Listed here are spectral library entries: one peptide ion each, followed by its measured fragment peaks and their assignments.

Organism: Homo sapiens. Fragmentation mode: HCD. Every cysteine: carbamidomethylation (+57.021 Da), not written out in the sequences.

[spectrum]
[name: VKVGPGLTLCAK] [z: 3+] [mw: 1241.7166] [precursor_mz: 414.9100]
mass | rel_int | assignment
--- | --- | ---
110.071 | 42 | 
114.066 | 5 | 
116.071 | 6 | 
120.081 | 100 | 
122.071 | 13 | 
129.102 | 60 | y1-H2O
130.086 | 12 | y1-NH3
131.106 | 5 | 
133.042 | 7 | imm C(cam)
136.075 | 10 | 
147.112 | 21 | y1
150.066 | 14 | 
157.097 | 8 | 
175.118 | 7 | 
177.102 | 25 | 
187.143 | 9 | 
191.117 | 13 | 
195.087 | 5 | 
218.149 | 6 | y2
219.112 | 5 | 
221.139 | 8 | 
222.142 | 9 | 
249.135 | 11 | 
257.139 | 7 | 
258.143 | 13 | 
260.196 | 16 | 
322.185 | 5 | 
344.975 | 15 | 
378.180 | 21 | y3
395.226 | 4 | 
421.230 | 10 | y8-H2O^2+
435.270 | 6 | 
467.260 | 5 | 
491.262 | 13 | y4
572.330 | 8 | y11^2+
592.309 | 17 | y5
659.348 | 6 | 
762.413 | 5 | y7
816.441 | 5 | 
960.446 | 7 | 
ID confidence: probable, 90%

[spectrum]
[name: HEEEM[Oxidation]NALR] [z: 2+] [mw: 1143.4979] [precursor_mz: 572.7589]
mass | rel_int | assignment
--- | --- | ---
110.072 | 100 | imm H
120.081 | 4 | 
129.103 | 3 | 
138.067 | 6 | 
147.077 | 3 | 
158.093 | 4 | y1-NH3
175.120 | 19 | y1
186.088 | 3 | NA internal
186.125 | 5 | 
214.120 | 11 | 
221.104 | 4 | 
239.115 | 21 | a2
249.099 | 11 | b2-H2O
257.162 | 3 | 
261.121 | 3 | 
267.110 | 39 | b2
271.178 | 3 | y2-NH3
299.173 | 4 | NAL internal
313.188 | 6 | 
360.189 | 9 | 
378.143 | 7 | b3-H2O
396.153 | 5 | b3
473.286 | 4 | y4
497.741 | 3 | 
505.241 | 5 | 
522.749 | 6 | 
531.755 | 5 | 
540.760 | 80 | precursor-CH4SO^2+
554.748 | 3 | 
555.328 | 5 | 
556.321 | 6 | y5-CH4SO
563.754 | 7 | precursor-H2O^2+
620.321 | 3 | y5
685.365 | 8 | y6-CH4SO
749.365 | 5 | y6
814.409 | 33 | y7-CH4SO
878.408 | 23 | y7
943.452 | 33 | y8-CH4SO
989.440 | 3 | y8-H2O
1007.451 | 21 | y8
ID confidence: secure, 99%

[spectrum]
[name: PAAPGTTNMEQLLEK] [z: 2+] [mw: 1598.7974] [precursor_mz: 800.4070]
mass | rel_int | assignment
--- | --- | ---
129.102 | 12 | y1-H2O
141.102 | 25 | a2
147.112 | 16 | y1
169.084 | 4 | 
169.097 | 85 | b2
240.134 | 72 | b3
256.128 | 5 | PGT internal
258.145 | 9 | y2-H2O
276.156 | 16 | y2
294.952 | 17 | 
325.151 | 6 | 
337.152 | 5 | 
337.188 | 4 | b4
340.187 | 4 | 
389.240 | 11 | y3
438.234 | 11 | 
502.318 | 5 | y4
667.364 | 4 | 
671.837 | 16 | y12-H2O^2+
672.339 | 18 | y12-NH3^2+
676.302 | 10 | 
680.842 | 100 | y12^2+
707.362 | 5 | y13-H2O^2+
716.368 | 30 | y13^2+
717.341 | 21 | 
759.422 | 10 | y6
847.433 | 4 | 
880.392 | 5 | 
890.468 | 10 | y7
930.451 | 5 | 
972.442 | 5 | 
981.455 | 9 | 
1004.497 | 12 | y8
1087.560 | 5 | y9-H2O
1105.570 | 17 | y9
1106.547 | 5 | 
1207.598 | 5 | 
1263.628 | 17 | y11
1360.676 | 65 | y12
1431.713 | 5 | y13
ID confidence: secure, 99%

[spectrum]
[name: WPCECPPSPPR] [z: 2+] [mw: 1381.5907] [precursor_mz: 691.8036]
mass | rel_int | assignment
--- | --- | ---
110.071 | 10 | 
112.086 | 12 | imm R-NH3
115.086 | 9 | 
129.102 | 20 | 
130.065 | 14 | 
133.042 | 17 | imm C(cam)
136.075 | 32 | 
159.091 | 46 | imm W
170.059 | 68 | 
175.119 | 36 | y1
187.144 | 10 | 
197.127 | 10 | 
230.095 | 12 | PC-CO internal
239.117 | 15 | 
256.146 | 13 | a2
258.089 | 20 | PC internal
290.080 | 9 | CE internal
308.138 | 14 | 
325.683 | 12 | y6^2+
336.132 | 19 | 
369.224 | 38 | y3
387.134 | 13 | PCE internal
448.723 | 65 | 
449.224 | 82 | 
465.177 | 10 | 
506.738 | 12 | 
547.163 | 12 | PCEC internal
553.309 | 22 | y5
577.275 | 10 | 
598.760 | 65 | y10^2+
650.361 | 100 | y6
661.625 | 67 | 
661.959 | 81 | 
662.290 | 23 | 
810.391 | 42 | y7
939.432 | 39 | y8
1085.431 | 14 | 
1086.429 | 24 | 
1099.461 | 49 | y9
1196.516 | 53 | y10
ID confidence: secure, 99%